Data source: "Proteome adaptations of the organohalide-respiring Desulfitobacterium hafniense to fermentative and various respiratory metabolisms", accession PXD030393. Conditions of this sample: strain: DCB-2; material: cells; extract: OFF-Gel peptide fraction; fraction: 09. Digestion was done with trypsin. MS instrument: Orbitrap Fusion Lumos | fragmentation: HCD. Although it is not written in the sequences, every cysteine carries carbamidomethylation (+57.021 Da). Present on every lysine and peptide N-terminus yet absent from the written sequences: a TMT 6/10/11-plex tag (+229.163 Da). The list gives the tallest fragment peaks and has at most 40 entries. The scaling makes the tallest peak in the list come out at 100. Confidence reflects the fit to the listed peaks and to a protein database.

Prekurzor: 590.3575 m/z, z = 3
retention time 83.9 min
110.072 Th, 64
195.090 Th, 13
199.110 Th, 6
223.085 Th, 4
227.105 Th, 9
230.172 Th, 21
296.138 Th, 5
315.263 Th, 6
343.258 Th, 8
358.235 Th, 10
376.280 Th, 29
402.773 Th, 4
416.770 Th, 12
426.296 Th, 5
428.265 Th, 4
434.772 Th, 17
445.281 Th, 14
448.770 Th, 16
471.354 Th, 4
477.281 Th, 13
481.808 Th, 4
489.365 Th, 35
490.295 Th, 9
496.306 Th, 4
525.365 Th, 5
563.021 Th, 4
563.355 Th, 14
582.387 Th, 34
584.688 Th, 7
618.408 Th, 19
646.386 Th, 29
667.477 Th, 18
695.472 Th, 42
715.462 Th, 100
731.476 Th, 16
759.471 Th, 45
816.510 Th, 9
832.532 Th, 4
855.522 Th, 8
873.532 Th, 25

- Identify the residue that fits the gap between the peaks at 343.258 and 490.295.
  That is a gap of 147.037, so it matches methionine (M) with oxidation (residue mass 147.035).

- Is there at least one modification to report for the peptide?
  Yes; oxidation on M2.

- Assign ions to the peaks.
  376.280 y1 +K
489.365 y2 +L
618.408 y3 +E
715.462 y4 +P
358.235 y4++
816.510 y5 +T
873.532 y6 +G
343.258 b1 +L
490.295 b2 +M(+15.99)
646.386 b4 +VG
759.471 b5 +L
448.770 b6++ +H
477.281 b7++ +G
471.354 y2-H2O
855.522 y6-H2O
428.265 y6-H2O++
426.296 b2-CH4SO
525.365 b3-CH4SO
582.387 b4-CH4SO
695.472 b5-CH4SO
832.532 b6-CH4SO
315.263 a1
731.476 a5
584.688 parent-NH3+++
195.090 internal-HG
199.110 internal-TP
227.105 internal-PE
296.138 internal-HGT
110.072 imm H
230.172 cleaved tag

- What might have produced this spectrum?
  LM(+15.99)VGLHGTPELK
How sure: confident, 99%
Other possibilities: none close